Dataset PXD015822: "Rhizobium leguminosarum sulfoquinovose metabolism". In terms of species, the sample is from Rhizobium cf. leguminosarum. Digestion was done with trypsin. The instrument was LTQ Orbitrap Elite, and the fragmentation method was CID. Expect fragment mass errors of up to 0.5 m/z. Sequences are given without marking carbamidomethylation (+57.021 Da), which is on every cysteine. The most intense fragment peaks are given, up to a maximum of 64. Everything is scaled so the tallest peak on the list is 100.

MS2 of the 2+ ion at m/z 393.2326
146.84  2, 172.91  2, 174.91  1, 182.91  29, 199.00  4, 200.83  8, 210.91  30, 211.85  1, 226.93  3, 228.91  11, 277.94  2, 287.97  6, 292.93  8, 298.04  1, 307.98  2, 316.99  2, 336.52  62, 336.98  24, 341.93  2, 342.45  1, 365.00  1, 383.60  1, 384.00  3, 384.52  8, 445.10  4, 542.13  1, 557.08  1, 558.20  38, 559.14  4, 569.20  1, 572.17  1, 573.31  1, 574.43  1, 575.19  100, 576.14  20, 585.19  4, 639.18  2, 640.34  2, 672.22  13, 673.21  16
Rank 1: LPPSLMK [probable]
Chemical formula: C36H64N8O9S; Bonds covered: 3 of 6; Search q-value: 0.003; Order not fixed by the main ion series: P3-M6
Ions assigned: {"y1": 146.84, "y5": 575.19, "y5^2": 287.97, "y6": 672.22, "y6^2": 336.52, "b2": 210.91, "b6": 639.18, "y5-NH3": 558.20, "a2": 182.91, "prec-H2O^2": 384.00, "y5-NH3 isotope": 559.14, "y5 isotope": 576.14}